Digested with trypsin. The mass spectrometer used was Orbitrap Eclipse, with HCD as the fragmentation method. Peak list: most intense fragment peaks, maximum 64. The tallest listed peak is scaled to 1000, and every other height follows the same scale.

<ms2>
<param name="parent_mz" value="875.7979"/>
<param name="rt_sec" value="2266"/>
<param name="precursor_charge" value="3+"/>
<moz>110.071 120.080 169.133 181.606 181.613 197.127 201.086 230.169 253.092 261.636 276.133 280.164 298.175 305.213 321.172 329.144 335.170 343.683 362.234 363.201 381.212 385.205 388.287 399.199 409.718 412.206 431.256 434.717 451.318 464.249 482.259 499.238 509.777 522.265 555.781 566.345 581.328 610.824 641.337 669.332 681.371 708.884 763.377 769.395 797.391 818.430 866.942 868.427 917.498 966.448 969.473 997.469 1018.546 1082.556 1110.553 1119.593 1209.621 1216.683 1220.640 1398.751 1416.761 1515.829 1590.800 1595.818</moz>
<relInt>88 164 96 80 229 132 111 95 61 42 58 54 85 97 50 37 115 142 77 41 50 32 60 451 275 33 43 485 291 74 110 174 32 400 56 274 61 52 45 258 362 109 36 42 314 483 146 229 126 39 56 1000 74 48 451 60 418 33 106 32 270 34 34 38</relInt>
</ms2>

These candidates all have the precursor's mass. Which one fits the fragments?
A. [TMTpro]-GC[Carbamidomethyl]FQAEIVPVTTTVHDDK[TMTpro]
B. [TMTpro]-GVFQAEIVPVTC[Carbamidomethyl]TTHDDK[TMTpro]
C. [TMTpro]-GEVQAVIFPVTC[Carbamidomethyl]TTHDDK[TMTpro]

Pick A, [TMTpro]-GC[Carbamidomethyl]FQAEIVPVTTTVHDDK[TMTpro]. b and y ions matched to peaks: 22 for A, 6 for B and 7 for C.

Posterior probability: 99%
Ions assigned: 451.32 (y1), 566.35 (y2), 681.37 (y3), 818.43 (y4), 409.72 (y4^2+), 917.50 (y5), 1018.55 (y6), 509.78 (y6^2+), 1119.59 (y7), 1220.64 (y8), 610.82 (y8^2+), 1416.76 (y10), 708.88 (y10^2+), 1515.83 (y11), 362.23 (b1), 522.27 (b2), 669.33 (b3), 797.39 (b4), 868.43 (b5), 997.47 (b6), 1110.55 (b7), 1209.62 (b8), 1398.75 (y10-18), 1590.80 (b12-17), 641.34 (a3), 769.40 (a4), 969.47 (a6), 1082.56 (a7), 169.13 (internal VP-28), 197.13 (internal VP), 201.09 (internal AE), 253.09 (internal HD), 276.13 (internal FQ), 280.16 (internal PVT-18), 298.18 (internal PVT), 329.14 (internal QAE), 110.07 (Imm-H), 120.08 (Imm-F), 305.21 (intact tag)